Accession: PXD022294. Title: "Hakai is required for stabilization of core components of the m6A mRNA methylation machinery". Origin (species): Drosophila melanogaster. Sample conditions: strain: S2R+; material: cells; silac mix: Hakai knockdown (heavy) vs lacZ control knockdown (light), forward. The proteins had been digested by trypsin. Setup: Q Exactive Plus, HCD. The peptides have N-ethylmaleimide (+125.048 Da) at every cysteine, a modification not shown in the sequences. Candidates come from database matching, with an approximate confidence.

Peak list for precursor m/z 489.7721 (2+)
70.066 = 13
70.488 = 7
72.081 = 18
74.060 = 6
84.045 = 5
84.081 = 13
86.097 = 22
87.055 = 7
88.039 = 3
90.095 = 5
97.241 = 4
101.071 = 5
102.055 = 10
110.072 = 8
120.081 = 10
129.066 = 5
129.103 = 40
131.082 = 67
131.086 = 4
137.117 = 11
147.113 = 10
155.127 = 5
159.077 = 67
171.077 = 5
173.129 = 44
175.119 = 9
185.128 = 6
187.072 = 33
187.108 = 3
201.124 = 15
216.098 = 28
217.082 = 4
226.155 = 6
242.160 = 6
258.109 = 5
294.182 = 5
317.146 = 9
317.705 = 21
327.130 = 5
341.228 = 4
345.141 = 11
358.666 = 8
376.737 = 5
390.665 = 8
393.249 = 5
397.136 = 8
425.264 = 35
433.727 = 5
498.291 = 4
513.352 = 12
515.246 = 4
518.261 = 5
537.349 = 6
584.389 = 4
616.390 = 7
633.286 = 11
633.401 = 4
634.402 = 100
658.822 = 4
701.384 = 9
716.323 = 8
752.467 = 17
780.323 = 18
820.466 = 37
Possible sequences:
- SAGEPPVVSK(+8.01): 0.99
Mods: a heavy SILAC label on K10; Theoretical neutral mass: 977.5273 Da; Error: +2.4 ppm; Explained intensity: 55%; Bond coverage: 7 of 9; Protein match: GH05942p (DmTOM1, Q9VSZ1); Order taken from the database: S1-A2, P6-V7
Annotated peaks:
70.066 = 13 immonium P
70.488 = 7 ?
72.081 = 18 immonium V
74.060 = 6 ?
84.045 = 5 immonium E-H2O
84.081 = 13 ?
86.097 = 22 ?
87.055 = 7 ?
88.039 = 3 ?
90.095 = 5 ?
97.241 = 4 ?
101.071 = 5 int(AG-CO)
102.055 = 10 immonium E
110.072 = 8 ?
120.081 = 10 ?
129.066 = 5 int(AG)
129.103 = 40 ?
131.082 = 67 a2+
131.086 = 4 ?
137.117 = 11 y1-H2O+
147.113 = 10 ?
155.127 = 5 y1+
159.077 = 67 b2+
171.077 = 5 ?
173.129 = 44 ?
175.119 = 9 ?
185.128 = 6 ?
187.072 = 33 int(GE)
187.108 = 3 int(VS)
201.124 = 15 ?
216.098 = 28 b3+
217.082 = 4 ?
226.155 = 6 ?
242.160 = 6 y2+
258.109 = 5 int(AGE)
294.182 = 5 int(PPV)
317.146 = 9 a4+
317.705 = 21 y6++
327.130 = 5 b4-H2O+
341.228 = 4 y3+
345.141 = 11 b4+
358.666 = 8 ?
376.737 = 5 ?
390.665 = 8 ?
393.249 = 5 int(PPVV)
397.136 = 8 ?
425.264 = 35 ?
433.727 = 5 ?
498.291 = 4 ?
513.352 = 12 ?
515.246 = 4 ?
518.261 = 5 ?
537.349 = 6 y5+
584.389 = 4 ?
616.390 = 7 y6-H2O+
633.286 = 11 ?
633.401 = 4 ?
634.402 = 100 y6+
658.822 = 4 ?
701.384 = 9 ?
716.323 = 8 ?
752.467 = 17 ?
780.323 = 18 ?
820.466 = 37 y8+